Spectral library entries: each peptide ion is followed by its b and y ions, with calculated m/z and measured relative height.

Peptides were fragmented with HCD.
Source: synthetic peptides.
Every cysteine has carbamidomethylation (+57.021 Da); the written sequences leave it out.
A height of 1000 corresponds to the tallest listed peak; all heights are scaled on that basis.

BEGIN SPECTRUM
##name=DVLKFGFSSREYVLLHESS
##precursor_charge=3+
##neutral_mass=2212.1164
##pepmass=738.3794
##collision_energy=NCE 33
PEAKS
{106.050, 185} y1+
{193.082, 138} y2+
{215.103, 1000} b2+
{322.124, 73} y3+
{328.187, 220} b3+
{456.282, 71} b4+
{459.183, 731} y4+
{474.245, 43} y8++
{572.267, 188} y5+
{603.350, 276} b5+
{633.828, 77} b11++
{685.352, 128} y6+
{715.359, 202} b12++
{764.893, 533} b13++
{777.383, 78} y13++
{784.420, 148} y7+
{805.894, 328} y14++
{807.440, 175} b7+
{821.435, 741} b14++
{877.977, 434} b15++
{879.428, 771} y15++
{943.476, 403} y16++
{946.507, 71} b16++
{947.483, 76} y8+
{1000.018, 181} y17++
END SPECTRUM

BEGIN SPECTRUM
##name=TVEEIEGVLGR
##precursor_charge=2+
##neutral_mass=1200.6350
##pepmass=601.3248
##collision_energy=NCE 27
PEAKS
{175.119, 30} y1+
{201.123, 906} b2+
{232.140, 225} y2+
{315.682, 8} y6++
{330.166, 237} b3+
{345.224, 313} y3+
{372.224, 48} y7++
{436.745, 6} y8++
{444.293, 76} y4+
{459.209, 349} b4+
{501.314, 598} y5+
{550.801, 19} y10++
{572.293, 76} b5+
{630.357, 775} y6+
{701.335, 27} b6+
{743.441, 396} y7+
{758.357, 15} b7+
{857.425, 16} b8+
{872.484, 345} y8+
{970.509, 5} b9+
{1001.526, 1000} y9+
{1100.595, 10} y10+
END SPECTRUM

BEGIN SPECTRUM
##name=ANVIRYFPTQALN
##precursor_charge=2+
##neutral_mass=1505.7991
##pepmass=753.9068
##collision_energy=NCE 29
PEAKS
{133.061, 63} y1+
{186.087, 151} b2+
{246.145, 68} y2+
{285.156, 103} b3+
{432.740, 37} b7++
{481.266, 63} b8++
{531.790, 76} b9++
{554.341, 144} b5+
{595.819, 151} b10++
{631.338, 398} b11++
{643.341, 82} y6+
{717.404, 131} b6+
{864.473, 1000} b7+
{1062.573, 190} b9+
{1190.632, 162} b10+
{1261.669, 326} b11+
END SPECTRUM

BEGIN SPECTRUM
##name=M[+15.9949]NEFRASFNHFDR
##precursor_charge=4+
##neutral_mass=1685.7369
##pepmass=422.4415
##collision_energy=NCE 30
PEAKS
{175.119, 473} y1+
{219.111, 39} y3++
{262.086, 42} b2+
{287.640, 400} y4++
{290.146, 268} y2+
{344.662, 112} y5++
{383.856, 224} y9+++
{417.517, 16} b10+++
{418.196, 191} y6++
{432.879, 461} y10+++
{437.214, 1000} y3+
{461.712, 109} y7++
{475.893, 178} y11+++
{497.230, 200} y8++
{513.908, 149} y12+++
{557.243, 46} b9++
{574.273, 246} y4+
{575.281, 87} y9++
{648.815, 50} y10++
{688.316, 100} y5+
{713.337, 23} y11++
{835.385, 45} y6+
END SPECTRUM